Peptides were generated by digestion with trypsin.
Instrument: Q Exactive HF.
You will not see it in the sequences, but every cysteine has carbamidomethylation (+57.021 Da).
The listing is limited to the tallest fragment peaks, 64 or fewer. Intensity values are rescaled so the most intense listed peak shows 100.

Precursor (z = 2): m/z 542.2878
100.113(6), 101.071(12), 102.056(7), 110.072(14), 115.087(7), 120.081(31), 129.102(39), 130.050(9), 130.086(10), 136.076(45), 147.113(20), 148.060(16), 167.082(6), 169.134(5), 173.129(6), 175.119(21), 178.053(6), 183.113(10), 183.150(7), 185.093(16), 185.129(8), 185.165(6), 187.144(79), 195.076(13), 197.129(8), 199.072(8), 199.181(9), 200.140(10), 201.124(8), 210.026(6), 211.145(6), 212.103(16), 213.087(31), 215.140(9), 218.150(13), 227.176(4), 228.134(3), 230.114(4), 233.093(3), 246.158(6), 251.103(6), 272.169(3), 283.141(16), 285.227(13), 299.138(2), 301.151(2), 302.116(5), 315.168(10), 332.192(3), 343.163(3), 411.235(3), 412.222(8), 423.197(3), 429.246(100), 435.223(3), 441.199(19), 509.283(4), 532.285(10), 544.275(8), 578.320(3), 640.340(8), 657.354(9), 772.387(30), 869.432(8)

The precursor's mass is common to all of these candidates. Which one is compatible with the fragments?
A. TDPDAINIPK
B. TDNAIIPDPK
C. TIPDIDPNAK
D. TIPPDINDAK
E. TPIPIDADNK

Chosen: C (TIPDIDPNAK). Totals of matched b and y ions: 1 for A, 1 for B, 10 for C, 6 for D and 2 for E.

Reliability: very high
Identified fragments: y(1)-H2O (129.102), y(1)-NH3 (130.086), y(1) (147.113), internal-IP-CO (183.150), internal-PD-CO (185.093), a(2) (187.144), b(2)-H2O (197.129), y(2)-H2O (200.140), y(2)-NH3 (201.124), internal-IP (211.145), internal-PN (212.103), internal-PD (213.087), b(2) (215.140), y(2) (218.150), internal-PNA (283.141), y(3)-NH3 (315.168), y(3) (332.192), y(4)-H2O (411.235), y(4)-NH3 (412.222), y(4) (429.246), y(8) 2+ (435.223), internal-PDID (441.199), y(5) (544.275), y(6)-NH3 (640.340), y(6) (657.354), y(7) (772.387), y(8) (869.432)